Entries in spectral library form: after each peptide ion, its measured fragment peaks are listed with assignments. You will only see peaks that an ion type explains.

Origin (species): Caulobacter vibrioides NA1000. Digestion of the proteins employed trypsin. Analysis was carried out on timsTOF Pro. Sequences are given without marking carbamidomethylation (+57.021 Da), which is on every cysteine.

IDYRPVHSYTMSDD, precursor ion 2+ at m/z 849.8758
(336.102 3) "y3", (352.149 3) "internal SYT", (467.142 2) "y4", (484.750 1) "b8++", (548.283 3) "b4"
(550.182 1) "y5-H2O", (568.194 5) "y5", (607.801 5) "b10-H2O++", (616.808 11) "b10++", (673.322 2) "b11-H2O++"
(682.327 7) "b11++", (716.408 1) "a6", (716.832 3) "b12-H2O++", (731.254 3) "y6", (744.392 3) "b6"
(774.838 1) "b13-NH3++", (783.358 2) "b13++", (818.287 4) "y7", (840.865 3) "precursor-H2O++", (881.458 4) "b7"
(1131.550 1) "b9", (1232.601 1) "b10", (1450.687 8) "b12", (1470.626 22) "y12", (1698.741 100) "precursor"
How sure: 99%

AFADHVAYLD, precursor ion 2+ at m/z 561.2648
(542.238 10) "b5", (613.305 18) "a6", (641.302 35) "b6", (712.341 91) "b7", (875.401 100) "b8"
(903.409 25) "y8"
How sure: 98%

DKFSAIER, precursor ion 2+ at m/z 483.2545
(226.115 2) "b2-H2O", (287.131 5) "y2-NH3", (304.161 3) "y2", (363.202 5) "a3", (373.187 6) "b3-H2O"
(391.195 12) "b3", (400.218 1) "y3-NH3", (417.241 2) "y3", (425.739 4) "y7++", (474.249 3) "precursor-H2O++"
(474.745 3) "precursor-NH3++", (488.279 10) "y4", (557.297 2) "y5-H2O", (558.275 1) "y5-NH3", (575.314 71) "y5"
(704.370 2) "y6-H2O", (722.381 100) "y6", (965.496 24) "precursor"
How sure: 99%

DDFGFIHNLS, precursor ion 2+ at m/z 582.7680
(352.164 13) "internal FGF", (398.221 14) "internal FIH", (435.152 13) "b4", (452.225 14) "y4-H2O", (453.209 11) "y4-NH3"
(470.234 41) "y4", (565.313 11) "y5-H2O", (695.306 12) "b6", (787.408 100) "y7", (934.482 44) "y8"
(946.405 47) "b8"
How sure: 99%